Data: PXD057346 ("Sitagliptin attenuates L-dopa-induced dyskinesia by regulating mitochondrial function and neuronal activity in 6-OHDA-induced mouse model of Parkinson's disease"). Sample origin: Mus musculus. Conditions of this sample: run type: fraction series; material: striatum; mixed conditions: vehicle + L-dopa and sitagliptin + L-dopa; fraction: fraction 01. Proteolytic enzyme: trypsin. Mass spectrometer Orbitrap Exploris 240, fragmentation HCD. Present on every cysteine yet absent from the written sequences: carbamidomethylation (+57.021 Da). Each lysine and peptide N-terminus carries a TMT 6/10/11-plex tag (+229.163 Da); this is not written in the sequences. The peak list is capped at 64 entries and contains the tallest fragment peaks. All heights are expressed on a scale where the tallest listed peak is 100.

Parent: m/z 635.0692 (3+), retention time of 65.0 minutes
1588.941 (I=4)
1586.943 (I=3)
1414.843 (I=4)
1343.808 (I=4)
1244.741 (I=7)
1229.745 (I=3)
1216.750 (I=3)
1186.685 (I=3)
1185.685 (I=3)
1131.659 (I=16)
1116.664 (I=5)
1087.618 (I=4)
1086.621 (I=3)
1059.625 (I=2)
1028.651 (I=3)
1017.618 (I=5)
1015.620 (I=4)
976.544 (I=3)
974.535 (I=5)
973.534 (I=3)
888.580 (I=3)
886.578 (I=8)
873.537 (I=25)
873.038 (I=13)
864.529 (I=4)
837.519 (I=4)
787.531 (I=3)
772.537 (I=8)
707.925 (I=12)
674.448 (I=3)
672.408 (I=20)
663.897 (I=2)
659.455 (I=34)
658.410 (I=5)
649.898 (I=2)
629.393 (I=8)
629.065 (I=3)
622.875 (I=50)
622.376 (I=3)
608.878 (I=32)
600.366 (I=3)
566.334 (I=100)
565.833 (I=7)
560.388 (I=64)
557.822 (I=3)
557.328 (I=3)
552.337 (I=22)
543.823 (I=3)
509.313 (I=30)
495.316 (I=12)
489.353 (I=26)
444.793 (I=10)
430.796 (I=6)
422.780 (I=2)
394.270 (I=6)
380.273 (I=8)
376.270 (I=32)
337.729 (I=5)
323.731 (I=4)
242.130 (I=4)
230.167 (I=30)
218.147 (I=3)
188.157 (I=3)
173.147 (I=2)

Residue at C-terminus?
Lysine, K.

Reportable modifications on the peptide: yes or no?
No modifications to list.

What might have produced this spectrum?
{"SKLTENLVALK": "99%"}

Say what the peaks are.
m/z 566.33: b6 2+
m/z 560.39: y3
m/z 622.88: b7 2+
m/z 659.46: y4
m/z 376.27: y1
m/z 230.17: cleaved tag
m/z 509.31: b5 2+
m/z 489.35: y2
m/z 672.41: b8 2+
m/z 1131.66: b6
m/z 707.93: b9 2+
m/z 444.79: b4 2+
m/z 886.58: y6
m/z 772.54: y5
m/z 629.39: parent-NH3 3+
m/z 1244.74: b7
m/z 394.27: b3 2+
m/z 1017.62: b5
m/z 337.73: b2 2+
m/z 1116.66: y8
m/z 1343.81: b8
m/z 1015.62: y7
m/z 1414.84: b9
m/z 674.45: b2
m/z 1216.75: a7
m/z 557.82: b6-NH3 2+
m/z 787.53: b3
m/z 629.07: parent-H2O 3+
m/z 888.58: b4
m/z 1229.75: y9
m/z 557.33: b6-H2O 2+
m/z 663.90: b8-NH3 2+

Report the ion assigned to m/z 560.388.
m/z 560.388 is labelled y3, which refers to the last 3 residues (ALK), charge 1+.